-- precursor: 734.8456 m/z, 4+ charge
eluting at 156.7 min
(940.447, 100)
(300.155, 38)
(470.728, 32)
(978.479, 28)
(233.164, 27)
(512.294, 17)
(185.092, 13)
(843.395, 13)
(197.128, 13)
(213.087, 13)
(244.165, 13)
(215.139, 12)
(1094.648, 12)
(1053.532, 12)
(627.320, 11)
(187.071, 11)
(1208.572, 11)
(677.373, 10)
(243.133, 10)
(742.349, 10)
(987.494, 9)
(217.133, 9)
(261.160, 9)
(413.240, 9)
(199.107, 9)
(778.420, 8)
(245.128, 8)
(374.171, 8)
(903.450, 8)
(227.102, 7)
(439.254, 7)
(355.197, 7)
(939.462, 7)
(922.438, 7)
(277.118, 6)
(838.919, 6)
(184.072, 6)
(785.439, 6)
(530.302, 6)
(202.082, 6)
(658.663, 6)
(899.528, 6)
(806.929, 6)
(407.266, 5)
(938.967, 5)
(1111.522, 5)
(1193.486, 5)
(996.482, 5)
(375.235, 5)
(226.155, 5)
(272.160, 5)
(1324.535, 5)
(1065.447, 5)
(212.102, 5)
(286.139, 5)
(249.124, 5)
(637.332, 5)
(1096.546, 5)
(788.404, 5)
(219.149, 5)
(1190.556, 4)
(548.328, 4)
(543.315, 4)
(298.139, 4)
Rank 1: LGELFEETDRTWM[Oxidation]AGMLPTDDHLSR (0.55) / LGELFEETDRTWMAGM[Oxidation]LPTDDHLSR (0.35)
The peaks do not settle the modification site.
From protein: Probable phosphoketolase (CT1524, Q8KCA0) | Residues: 430-454 | Neutral mass: 2935.353 Da
Fragment matches (first sequence): 187.071 = int(GE); 199.107 = int(PT); 215.139 = int(EL-28); 233.164 = int(LF-28); 243.133 = int(EL); 249.124 = int(FE-28); 261.160 = int(LF); 272.160 = a3; 277.118 = int(FE); 300.155 = b3; 375.235 = y3; 413.240 = b4; 470.728 = y8^2; 512.294 = y4; 627.320 = y5; 742.349 = y6; 843.395 = y7; 922.438 = y8-18; 940.447 = y8; 1053.532 = y9

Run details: Species sampled: Chlorobaculum tepidum TLS. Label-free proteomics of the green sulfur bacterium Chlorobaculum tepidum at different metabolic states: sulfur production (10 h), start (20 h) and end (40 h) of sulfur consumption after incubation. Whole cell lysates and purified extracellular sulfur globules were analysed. Sample details: material: whole cell lysate; time: 40 hours post incubation. For digestion, trypsin was used. The fragmentation method was HCD.